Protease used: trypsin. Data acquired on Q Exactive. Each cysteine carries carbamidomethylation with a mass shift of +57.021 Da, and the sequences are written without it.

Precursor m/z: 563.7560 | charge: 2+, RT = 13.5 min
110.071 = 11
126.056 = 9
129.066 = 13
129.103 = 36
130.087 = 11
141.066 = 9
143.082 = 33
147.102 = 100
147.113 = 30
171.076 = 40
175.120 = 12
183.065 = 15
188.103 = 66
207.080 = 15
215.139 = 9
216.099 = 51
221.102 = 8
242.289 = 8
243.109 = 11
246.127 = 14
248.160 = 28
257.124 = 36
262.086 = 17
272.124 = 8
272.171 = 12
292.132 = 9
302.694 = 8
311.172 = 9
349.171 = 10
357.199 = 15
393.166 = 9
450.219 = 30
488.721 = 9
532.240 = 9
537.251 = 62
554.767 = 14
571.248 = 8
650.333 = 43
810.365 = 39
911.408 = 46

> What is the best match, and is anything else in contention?
* NTTCISTSDK: 0.99

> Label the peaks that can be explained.
a2 (188.103) | y5 (537.251) | b2 (216.099) | y8 (911.408) | y6 (650.333) | y7 (810.365) | y1-H2O (129.103) | y1 (147.113) | y4 (450.219) | int TC (262.086) | y1-NH3 (130.087) | y3 (349.171)